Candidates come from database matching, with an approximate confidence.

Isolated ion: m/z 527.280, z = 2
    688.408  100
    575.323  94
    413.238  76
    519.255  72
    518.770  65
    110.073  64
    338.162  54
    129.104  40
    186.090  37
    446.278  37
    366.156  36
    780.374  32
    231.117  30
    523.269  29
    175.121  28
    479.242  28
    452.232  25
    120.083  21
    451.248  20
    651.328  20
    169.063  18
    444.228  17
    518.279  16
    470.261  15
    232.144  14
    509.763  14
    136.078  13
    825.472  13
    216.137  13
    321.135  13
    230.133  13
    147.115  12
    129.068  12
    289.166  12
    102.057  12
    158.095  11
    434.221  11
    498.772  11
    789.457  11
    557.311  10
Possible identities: {"GGNHLETLGR": "strong, 90%"}
Intensity explained: 63% | Cleavages seen: 8 of 9 | Residues the ladder does not order: T7-L8
Identified fragments: 102.057 (imm(E)), 110.073 (imm(H)), 158.095 (y1-NH3), 175.121 (y1), 231.117 (b5-H2O^2), 232.144 (y2), 338.162 (a4), 366.156 (b4), 413.238 (y7^2), 446.278 (y4), 451.248 (a5), 470.261 (y8^2), 479.242 (b5), 498.772 (y9^2), 518.279 (precursor-H2O^2), 518.770 (precursor-NH3^2), 557.311 (y5-H2O), 575.323 (y5), 688.408 (y6), 825.472 (y7)
Probable second peptide in the scan: QFEQAYNR [z=2] - 289.166 (y2), 452.232 (y3), 523.269 (y4), 651.328 (y5), 780.374 (y6)

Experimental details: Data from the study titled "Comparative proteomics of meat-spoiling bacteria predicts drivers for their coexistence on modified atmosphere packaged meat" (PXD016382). Sample details: material: bacterial cells; medium: meat simulation medium; time: exponential growth phase. Proteins were digested with trypsin. Mass spectrometer: Q Exactive HF-X. Fragmentation method: HCD.